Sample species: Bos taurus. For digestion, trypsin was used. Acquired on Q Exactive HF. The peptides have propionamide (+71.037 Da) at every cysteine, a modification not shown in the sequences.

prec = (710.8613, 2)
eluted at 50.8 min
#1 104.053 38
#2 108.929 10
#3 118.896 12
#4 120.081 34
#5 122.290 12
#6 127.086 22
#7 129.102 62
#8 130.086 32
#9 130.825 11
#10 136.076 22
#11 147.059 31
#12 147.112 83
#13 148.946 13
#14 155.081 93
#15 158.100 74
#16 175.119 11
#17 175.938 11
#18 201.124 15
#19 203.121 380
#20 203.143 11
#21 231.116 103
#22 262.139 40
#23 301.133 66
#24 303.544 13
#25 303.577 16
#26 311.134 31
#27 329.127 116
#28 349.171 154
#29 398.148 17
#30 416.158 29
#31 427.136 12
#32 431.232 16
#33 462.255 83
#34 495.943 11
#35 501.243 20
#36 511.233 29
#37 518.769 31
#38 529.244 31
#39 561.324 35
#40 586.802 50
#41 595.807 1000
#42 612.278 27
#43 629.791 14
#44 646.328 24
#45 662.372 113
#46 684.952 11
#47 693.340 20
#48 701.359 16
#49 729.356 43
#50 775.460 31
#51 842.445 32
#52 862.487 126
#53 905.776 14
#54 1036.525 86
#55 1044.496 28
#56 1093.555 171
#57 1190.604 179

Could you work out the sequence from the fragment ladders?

Precursor: m/z 710.8613; charge: 2+; neutral mass: 1419.708 Da.

y ions in order from the C-terminus, measured from water plus a proton (19.018):
y1 147.112: +128.094 = K
y2 262.139: +115.027 = D
y3 349.171: +87.032 = S
y4 462.255: +113.084 = L/I
y5 561.324: +99.069 = V
y6 662.372: +101.048 = T
y7 775.460: +113.088 = L/I
y8 862.487: +87.027 = S
y9 1036.525: +174.038 = C(+71.04)
y10 1093.555: +57.030 = G
y11 1190.604: +97.049 = P
Step from the final y ion to the whole peptide (MH+): 230.11 = a gap (could be M + V, in either order)

Sequence with mass gaps: <gap 230.11>PGCSLTVLSDK. Read L as L or I.

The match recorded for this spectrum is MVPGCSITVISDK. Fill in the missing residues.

Gap 230.11 -> MV (230.109)
Its calculated mass is 1419.710 Da, and the precursor gives 1419.708.

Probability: 0.99
Fragment annotation: imm(M) (104.05); internal PG-CO (127.09); y_1-H2O+ (129.10); y_1-NH3+ (130.09); y_1+ (147.11); internal PG (155.08); internal SI (201.12); a_2+ (203.12); b_2+ (231.12); y_2+ (262.14); internal PGC (329.13); y_3+ (349.17); internal PGCS (416.16); y_4+ (462.26); y_9++ (518.77); internal PGCSI (529.24); y_5+ (561.32); y_11-H2O++ (586.80); y_11++ (595.81); y_6+ (662.37); y_7+ (775.46); y_8+ (862.49); y_9+ (1036.53); y_10+ (1093.56); y_11+ (1190.60)